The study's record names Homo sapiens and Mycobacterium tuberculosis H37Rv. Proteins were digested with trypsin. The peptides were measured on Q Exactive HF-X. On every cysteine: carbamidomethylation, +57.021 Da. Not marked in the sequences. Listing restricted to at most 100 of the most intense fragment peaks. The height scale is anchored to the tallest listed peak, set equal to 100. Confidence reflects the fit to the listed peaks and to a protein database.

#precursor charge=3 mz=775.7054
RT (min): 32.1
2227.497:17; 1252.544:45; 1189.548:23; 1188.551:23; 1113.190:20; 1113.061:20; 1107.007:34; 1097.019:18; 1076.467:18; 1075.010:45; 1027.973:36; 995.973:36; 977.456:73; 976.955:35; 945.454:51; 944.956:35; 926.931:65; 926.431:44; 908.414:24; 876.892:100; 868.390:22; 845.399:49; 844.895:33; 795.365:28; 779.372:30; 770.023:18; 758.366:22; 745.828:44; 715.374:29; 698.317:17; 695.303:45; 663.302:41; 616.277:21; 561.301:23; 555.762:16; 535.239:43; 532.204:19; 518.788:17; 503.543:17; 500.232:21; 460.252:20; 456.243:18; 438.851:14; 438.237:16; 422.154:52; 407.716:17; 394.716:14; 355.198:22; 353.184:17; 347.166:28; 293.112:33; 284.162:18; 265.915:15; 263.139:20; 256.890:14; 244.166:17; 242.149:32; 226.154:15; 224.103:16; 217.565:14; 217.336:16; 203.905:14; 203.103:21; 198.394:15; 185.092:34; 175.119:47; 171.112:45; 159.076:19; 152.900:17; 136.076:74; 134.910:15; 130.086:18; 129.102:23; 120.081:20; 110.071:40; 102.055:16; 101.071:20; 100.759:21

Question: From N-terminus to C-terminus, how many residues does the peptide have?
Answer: 21 amino acid residues.

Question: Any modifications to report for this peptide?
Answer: Yes. What should be reported: oxidation on M16.

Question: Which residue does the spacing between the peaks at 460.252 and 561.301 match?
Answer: The gap is 101.049, which matches threonine (T), residue mass 101.048.

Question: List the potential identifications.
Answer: LGTTTVYVTHDQTEAM[Oxidation]TLGDR
Probability correct: 99%

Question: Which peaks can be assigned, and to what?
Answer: y(1)+ = 175.119, y(3)+ = 347.166, y(4)+ = 460.252, y(5)+ = 561.301, y(7)+ = 779.372, y(8)+ = 908.414, y(11)+ = 1252.544, y(12)++ = 695.303, y(13)++ = 745.828, y(14)++ = 795.365, y(15)++ = 876.892, y(16)++ = 926.431, y(17)++ = 976.955, b(2)+ = 171.112, y(7)-CH4SO+ = 715.374, y(11)-CH4SO+ = 1188.551, y(15)-CH4SO++ = 844.895, y(15)-NH3++ = 868.390, y(17)-CH4SO++ = 944.956, b(4)-H2O+ = 355.198, b(5)-H2O+ = 456.243, a(3)+ = 244.166, p-NH3+++ = 770.023, Imm-Q = 101.071, Imm-E = 102.055, Imm-H = 110.071, Imm-Y = 136.076, y(15)-CH4SO++ iso1 = 845.399, y(16)++ iso1 = 926.931, y(17)-CH4SO++ iso1 = 945.454, y(17)++ iso1 = 977.456, y(11)-CH4SO+ iso1 = 1189.548

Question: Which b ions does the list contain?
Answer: b2.